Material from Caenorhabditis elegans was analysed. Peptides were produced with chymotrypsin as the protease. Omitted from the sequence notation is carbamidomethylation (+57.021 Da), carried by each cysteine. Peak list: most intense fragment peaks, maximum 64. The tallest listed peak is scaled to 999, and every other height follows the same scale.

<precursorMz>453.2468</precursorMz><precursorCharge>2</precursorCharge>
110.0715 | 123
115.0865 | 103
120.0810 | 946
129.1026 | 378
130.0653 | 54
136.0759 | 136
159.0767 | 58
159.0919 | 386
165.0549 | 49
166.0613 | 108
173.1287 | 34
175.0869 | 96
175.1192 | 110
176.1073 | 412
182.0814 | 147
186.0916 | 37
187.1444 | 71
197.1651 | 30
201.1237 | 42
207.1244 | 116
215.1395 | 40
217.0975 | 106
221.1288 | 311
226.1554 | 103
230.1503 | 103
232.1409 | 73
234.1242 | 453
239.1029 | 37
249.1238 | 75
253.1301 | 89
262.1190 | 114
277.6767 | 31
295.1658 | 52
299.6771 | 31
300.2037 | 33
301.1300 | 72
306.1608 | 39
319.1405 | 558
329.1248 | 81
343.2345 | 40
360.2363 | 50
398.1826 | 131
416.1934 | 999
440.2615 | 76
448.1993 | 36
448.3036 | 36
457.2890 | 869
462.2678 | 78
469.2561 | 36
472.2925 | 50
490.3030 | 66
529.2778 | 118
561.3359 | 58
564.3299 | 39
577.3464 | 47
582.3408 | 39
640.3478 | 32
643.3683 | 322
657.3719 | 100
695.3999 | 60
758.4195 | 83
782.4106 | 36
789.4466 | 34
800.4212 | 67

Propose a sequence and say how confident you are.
{"FTKIPHY": 0.99}

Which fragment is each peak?
182.0814,y1
319.1405,y2
416.1934,y3
529.2778,y4
657.3719,y5
758.4195,y6
249.1238,b2
490.3030,b4
301.1300,y2-H2O
398.1826,y3-H2O
640.3478,y5-NH3
472.2925,b4-H2O
221.1288,a2
230.1503,int. TK
343.2345,int. TKI
110.0715,immonium H
120.0810,immonium F
136.0759,immonium Y

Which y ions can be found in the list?
y1, y2, y3, y4, y5 and y6.